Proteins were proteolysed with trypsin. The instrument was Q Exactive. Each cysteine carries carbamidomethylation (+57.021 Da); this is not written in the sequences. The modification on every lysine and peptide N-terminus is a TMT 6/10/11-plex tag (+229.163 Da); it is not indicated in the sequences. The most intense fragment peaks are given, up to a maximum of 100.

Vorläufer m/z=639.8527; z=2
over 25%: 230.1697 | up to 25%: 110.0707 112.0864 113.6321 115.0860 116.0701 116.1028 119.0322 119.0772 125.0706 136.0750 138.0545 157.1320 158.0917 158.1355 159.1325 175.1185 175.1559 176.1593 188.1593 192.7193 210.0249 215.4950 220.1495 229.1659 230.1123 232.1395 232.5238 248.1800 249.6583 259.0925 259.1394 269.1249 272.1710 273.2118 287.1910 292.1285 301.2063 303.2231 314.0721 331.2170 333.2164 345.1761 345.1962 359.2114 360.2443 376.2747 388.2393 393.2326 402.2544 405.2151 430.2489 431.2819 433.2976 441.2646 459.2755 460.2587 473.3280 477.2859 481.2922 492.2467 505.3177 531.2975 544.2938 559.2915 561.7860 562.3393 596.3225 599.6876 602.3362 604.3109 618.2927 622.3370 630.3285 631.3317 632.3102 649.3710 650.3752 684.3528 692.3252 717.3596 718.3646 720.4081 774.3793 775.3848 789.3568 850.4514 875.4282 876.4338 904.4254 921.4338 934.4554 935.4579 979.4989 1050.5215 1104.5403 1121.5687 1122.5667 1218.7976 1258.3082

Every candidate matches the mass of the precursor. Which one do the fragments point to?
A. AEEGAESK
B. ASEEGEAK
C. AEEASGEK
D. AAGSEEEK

Choice C, AEEASGEK. Count the b and y ions that match: 5 for A, 3 for B, 11 for C and 5 for D.

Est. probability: 0.99
Interpreted peaks: 376.2747 is y1, 505.3177 is y2, 562.3393 is y3, 649.3710 is y4, 720.4081 is y5, 301.2063 is b1, 430.2489 is b2, 559.2915 is b3, 630.3285 is b4, 717.3596 is b5, 774.3793 is b6, 273.2118 is a1, 402.2544 is a2, 531.2975 is a3, 602.3362 is a4, 631.3317 is prec-NH3 2+, 230.1697 is tag ion